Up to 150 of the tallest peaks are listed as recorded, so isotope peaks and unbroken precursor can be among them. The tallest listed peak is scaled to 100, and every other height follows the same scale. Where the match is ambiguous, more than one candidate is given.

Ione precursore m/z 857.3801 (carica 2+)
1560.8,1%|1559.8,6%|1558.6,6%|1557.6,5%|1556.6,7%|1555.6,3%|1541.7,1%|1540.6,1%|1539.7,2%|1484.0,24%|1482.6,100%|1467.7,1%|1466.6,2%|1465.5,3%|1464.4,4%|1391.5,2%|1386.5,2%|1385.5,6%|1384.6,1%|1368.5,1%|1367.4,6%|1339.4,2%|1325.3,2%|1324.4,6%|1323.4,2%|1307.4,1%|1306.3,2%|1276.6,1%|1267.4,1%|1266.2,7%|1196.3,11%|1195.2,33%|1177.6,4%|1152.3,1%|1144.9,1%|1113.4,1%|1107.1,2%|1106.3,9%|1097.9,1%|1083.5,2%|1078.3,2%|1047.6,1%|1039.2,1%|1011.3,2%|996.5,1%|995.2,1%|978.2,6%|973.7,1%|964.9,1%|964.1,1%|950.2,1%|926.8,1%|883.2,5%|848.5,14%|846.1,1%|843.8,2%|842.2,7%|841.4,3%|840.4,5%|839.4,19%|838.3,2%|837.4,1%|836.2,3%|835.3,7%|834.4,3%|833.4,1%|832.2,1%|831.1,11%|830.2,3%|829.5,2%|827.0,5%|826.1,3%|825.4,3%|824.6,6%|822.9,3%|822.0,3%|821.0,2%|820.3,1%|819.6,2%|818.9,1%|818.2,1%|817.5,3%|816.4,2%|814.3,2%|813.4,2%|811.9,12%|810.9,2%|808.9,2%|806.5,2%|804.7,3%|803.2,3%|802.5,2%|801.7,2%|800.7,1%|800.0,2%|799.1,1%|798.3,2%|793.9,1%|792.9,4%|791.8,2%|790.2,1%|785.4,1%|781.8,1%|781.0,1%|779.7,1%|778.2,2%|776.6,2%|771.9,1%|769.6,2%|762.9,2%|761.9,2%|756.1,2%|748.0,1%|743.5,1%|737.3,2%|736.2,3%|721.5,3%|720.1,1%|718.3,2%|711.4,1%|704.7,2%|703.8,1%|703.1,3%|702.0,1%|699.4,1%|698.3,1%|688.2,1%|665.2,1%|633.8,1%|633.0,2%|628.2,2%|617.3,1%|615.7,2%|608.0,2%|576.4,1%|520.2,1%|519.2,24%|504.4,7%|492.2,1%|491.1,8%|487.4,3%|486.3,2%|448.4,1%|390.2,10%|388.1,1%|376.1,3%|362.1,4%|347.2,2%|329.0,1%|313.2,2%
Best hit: (tmt)-C(cam)EPSQFQC(cam)TN(deam)GR (confidence 0.99)
Chemical formula: C66[13C]4H109N20[15N]O25S2; Theoretical neutral mass: 1712.7449 Da; Intensity explained: 48%; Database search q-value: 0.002; Protein match: Very low-density lipoprotein receptor (VLDLR, P98155); Residues: 33-44; Protein's organism: Homo sapiens; Measured neutral mass: 1712.746 Da
Fragment ions: 736.2 = y6 | 883.2 = y7 | 1195.2 = y10 | 1324.4 = y11 | 390.2 = b1 | 519.2 = b2 | 703.1 = b4 | 831.1 = b5 | 978.2 = b6 | 1106.3 = b7 | 1266.2 = b8 | 1367.4 = b9 | 1482.6 = b10 | 1306.3 = y11-H2O | 1464.4 = b10-H2O | 362.1 = a1 | 491.1 = a2 | 803.2 = a5 | 1078.3 = a7 | 848.5 = precursor-H2O 2+ | 520.2 = b2 isotope | 832.2 = b5 isotope | 1107.1 = b7 isotope | 1196.3 = y10 isotope | 1267.4 = b8 isotope | 1307.4 = y11-H2O isotope | 1325.3 = y11 isotope | 1368.5 = b9 isotope

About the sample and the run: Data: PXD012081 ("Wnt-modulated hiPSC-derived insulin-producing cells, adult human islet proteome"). Sample organism: Homo sapiens. Recorded for this sample: run type: fraction series; material: hiPSC-derived pancreatic endocrine cells and adult pancreatic islets (mixed in TMT pool); extract: basic pH reversed-phase peptide fraction. The digesting enzyme was trypsin. Instrument: Orbitrap Fusion (fragmentation by CID). Low-resolution MS/MS; allow 0.5 m/z on fragment masses.